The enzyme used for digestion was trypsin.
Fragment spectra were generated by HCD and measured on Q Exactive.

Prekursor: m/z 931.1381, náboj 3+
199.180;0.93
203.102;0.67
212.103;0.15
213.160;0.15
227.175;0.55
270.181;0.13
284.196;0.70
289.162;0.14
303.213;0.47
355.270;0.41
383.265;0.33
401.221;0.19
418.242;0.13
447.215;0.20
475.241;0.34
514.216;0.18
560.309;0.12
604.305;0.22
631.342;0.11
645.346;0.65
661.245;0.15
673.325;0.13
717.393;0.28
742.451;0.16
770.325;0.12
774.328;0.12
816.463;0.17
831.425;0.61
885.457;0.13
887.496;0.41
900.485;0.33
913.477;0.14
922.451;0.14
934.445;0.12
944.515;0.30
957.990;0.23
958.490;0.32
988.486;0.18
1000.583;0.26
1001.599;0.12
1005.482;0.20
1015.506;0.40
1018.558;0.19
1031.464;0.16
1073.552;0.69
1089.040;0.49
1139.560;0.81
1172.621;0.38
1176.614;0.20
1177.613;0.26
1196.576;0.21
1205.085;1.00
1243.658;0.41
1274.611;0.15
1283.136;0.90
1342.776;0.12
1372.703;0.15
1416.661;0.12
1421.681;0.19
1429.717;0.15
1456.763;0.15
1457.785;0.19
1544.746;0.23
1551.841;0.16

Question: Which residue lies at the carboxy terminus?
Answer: R, arginine.

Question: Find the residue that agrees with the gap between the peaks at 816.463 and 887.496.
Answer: The gap is 71.033, which matches alanine (A), residue mass 71.037.

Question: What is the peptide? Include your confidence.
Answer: IIGVMTFDDGGEVDDKVIAVLADDKR
How sure: 0.90

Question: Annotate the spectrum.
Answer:
| m/z | ion |
|---|---|
| 199.180 | a2 |
| 213.160 | VI internal |
| 227.175 | b2 |
| 270.181 | IGV internal |
| 284.196 | b3 |
| 303.213 | y2 |
| 355.270 | a4 |
| 383.265 | b4 |
| 401.221 | y3-17 |
| 418.242 | y3 |
| 604.305 | y5 |
| 717.393 | y6 |
| 816.463 | y7 |
| 887.496 | y8 |
| 900.485 | y17^2 |
| 957.990 | y18^2 |
| 958.490 | y18^2 isotope |
| 988.486 | b19^2 |
| 1000.583 | y9 |
| 1015.506 | y19^2 |
| 1089.040 | y20^2 |
| 1139.560 | y21^2 |
| 1196.576 | y22-17^2 |
| 1205.085 | y22^2 |
| 1274.611 | y24-17^2 |
| 1283.136 | y24^2 |
| 1342.776 | y12 |
| 1457.785 | y13 |

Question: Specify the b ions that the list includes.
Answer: b2, b3, b4 and b19.

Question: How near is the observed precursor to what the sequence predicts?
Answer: -6.6 ppm, based on a calculated m/z of 931.1443.

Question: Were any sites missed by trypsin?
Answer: Cleavage did not occur after K16 and K25; the total is 2.

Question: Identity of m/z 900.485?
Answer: That's y17^2 at m/z 900.485, in other words the last 17 residues (GGEVDDKVIAVLADDKR), charge 2+.